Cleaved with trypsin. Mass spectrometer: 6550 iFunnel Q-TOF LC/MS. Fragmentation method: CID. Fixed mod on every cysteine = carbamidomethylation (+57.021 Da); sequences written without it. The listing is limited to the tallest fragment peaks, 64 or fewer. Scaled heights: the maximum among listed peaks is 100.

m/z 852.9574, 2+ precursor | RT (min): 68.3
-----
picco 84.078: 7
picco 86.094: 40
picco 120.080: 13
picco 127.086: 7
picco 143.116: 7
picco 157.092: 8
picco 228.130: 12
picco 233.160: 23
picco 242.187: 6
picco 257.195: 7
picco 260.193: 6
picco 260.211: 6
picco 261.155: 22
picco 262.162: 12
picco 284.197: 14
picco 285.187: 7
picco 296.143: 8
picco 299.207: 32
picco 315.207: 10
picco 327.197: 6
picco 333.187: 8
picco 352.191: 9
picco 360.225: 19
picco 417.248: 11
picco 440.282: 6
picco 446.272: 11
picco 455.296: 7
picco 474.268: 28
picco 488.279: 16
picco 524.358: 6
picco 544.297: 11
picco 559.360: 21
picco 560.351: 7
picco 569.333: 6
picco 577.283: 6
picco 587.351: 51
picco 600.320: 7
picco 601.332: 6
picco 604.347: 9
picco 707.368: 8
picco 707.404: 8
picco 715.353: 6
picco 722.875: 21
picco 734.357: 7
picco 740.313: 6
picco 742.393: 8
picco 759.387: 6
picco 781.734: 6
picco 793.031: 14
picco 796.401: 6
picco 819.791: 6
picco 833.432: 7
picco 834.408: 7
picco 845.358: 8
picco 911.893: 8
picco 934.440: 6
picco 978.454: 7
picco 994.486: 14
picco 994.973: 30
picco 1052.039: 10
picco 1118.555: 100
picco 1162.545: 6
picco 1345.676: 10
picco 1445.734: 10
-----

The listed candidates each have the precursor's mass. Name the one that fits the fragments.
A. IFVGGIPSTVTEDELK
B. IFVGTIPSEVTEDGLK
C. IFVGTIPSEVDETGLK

The answer is IFVGGIPSTVTEDELK, option A. A count of matched b and y ions gives 13 for A, 8 for B and 8 for C.

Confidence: 0.99
Fragment assignments: {"260.193": "y2+", "734.357": "y6+", "833.432": "y7+", "1118.555": "y10+", "1345.676": "y13+", "722.875": "y14++", "796.401": "y15++", "261.155": "b2+", "360.225": "b3+", "417.248": "b4+", "474.268": "b5+", "587.351": "b6+", "1445.734": "b14+", "242.187": "y2-H2O+", "569.333": "b6-H2O+", "233.160": "a2+", "446.272": "a5+", "559.360": "a6+", "86.094": "L/I immonium", "120.080": "F immonium"}